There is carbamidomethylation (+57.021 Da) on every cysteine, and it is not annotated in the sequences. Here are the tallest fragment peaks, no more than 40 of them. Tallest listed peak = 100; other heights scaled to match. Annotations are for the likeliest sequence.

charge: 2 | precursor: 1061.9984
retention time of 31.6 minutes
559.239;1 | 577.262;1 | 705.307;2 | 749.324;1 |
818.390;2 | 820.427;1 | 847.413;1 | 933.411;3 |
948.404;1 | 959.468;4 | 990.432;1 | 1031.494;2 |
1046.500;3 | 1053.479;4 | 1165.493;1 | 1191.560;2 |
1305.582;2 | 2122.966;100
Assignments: 749.324 [y6], 959.468 [y8], 1046.500 [y9], 1305.582 [y12], 705.307 [b6], 818.390 [b7], 933.411 [b8], 990.432 [b9], 559.239 [b5-H2O], 1053.479 [parent-NH3²⁺], 2122.966 [parent]
Putative IDs:
#1 ANMLM[Oxidation]QLDGSSPICEDIGR: possible
#2 ANM[Oxidation]LMQLDGSSPICEDIGR: possible
Measured neutral mass: 2121.982 Da

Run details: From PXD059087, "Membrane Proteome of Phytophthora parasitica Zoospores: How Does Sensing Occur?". The sample material stems from Phytophthora nicotianae. The sample: material: zoospore flagella membrane fraction; time: zoospore stage; medium: V8 liquid medium, then 2% water agar for 7 days, zoospores released in water; extract: membrane-enriched (Mem-PER), SDS-PAGE gel band in-gel tryptic digest. The proteins were cleaved with trypsin. MS/MS acquired on timsTOF Pro.